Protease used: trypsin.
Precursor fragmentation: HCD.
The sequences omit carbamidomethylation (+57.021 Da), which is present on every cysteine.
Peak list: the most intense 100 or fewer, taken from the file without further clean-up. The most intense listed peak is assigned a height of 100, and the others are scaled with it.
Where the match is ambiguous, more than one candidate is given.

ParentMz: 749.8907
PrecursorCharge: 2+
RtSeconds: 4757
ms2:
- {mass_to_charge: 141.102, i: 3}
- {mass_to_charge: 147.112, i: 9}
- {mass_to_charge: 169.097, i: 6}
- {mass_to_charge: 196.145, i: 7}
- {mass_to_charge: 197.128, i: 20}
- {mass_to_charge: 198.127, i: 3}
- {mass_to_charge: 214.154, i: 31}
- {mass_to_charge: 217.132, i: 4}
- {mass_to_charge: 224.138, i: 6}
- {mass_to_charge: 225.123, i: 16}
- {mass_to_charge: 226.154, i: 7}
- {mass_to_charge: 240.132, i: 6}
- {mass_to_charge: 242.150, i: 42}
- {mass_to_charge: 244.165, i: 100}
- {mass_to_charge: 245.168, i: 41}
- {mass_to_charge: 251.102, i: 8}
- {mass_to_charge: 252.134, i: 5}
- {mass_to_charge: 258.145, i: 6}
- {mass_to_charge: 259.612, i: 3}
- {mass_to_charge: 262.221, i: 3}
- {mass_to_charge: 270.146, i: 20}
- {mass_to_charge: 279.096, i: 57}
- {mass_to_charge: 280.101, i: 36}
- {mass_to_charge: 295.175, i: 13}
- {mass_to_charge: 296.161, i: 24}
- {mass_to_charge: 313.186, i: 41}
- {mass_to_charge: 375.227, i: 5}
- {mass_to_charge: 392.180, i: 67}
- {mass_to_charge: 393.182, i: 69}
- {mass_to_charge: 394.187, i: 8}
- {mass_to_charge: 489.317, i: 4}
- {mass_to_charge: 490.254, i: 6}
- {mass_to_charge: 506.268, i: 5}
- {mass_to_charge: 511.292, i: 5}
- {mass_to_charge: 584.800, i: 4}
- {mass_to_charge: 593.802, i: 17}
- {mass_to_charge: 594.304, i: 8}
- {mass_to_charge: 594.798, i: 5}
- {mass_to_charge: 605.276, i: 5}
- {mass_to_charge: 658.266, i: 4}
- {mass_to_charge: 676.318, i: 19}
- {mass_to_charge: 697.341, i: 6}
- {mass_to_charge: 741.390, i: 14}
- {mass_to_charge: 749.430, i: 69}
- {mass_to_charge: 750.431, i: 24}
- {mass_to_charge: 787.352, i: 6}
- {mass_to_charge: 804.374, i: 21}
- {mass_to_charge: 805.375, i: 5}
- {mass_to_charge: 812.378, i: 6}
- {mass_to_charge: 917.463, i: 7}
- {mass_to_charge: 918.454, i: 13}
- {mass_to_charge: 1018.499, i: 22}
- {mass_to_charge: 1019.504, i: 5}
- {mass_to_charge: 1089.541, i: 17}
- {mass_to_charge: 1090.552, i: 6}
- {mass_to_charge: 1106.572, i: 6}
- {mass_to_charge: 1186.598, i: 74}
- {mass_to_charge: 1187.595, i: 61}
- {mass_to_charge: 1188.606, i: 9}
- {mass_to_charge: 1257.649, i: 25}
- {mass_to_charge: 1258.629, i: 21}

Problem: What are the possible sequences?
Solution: QLAPATLQADDVEK, probability 99%

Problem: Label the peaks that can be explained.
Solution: 141.102 internal AP-CO; 147.112 y1; 169.097 internal AP; 214.154 a2; 224.138 b2-H2O; 225.123 b2-NH3; 240.132 internal APA; 242.150 b2; 252.134 internal PAT-H2O; 258.145 y2-H2O; 270.146 internal PAT; 295.175 b3-H2O; 296.161 b3-NH3; 313.186 b3; 375.227 y3; 490.254 y4; 511.292 internal PATLQ; 584.800 y11-H2O++; 593.802 y11++; 594.304 y11++ isotope; 605.276 y5; 676.318 y6; 741.390 precursor-NH3++; 787.352 y7-NH3; 804.374 y7; 805.375 y7 isotope; 917.463 y8; 1018.499 y9; 1019.504 y9 isotope; 1089.541 y10; 1090.552 y10 isotope; 1186.598 y11; 1187.595 y11 isotope; 1188.606 y11 2nd isotope; 1257.649 y12

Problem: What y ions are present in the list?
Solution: y1, y3, y4, y5, y6, y7, y8, y9, y10, y11 and y12.

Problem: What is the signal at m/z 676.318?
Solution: The identity of the m/z 676.318 peak is y6: the last 6 residues (ADDVEK), charge 1+.

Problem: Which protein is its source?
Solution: Uncharacterized protein (B9G79_06595, A0A1Z3N719, Bdellovibrio bacteriovorus), residues 450 to 463.

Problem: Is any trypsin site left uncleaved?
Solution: No missed sites.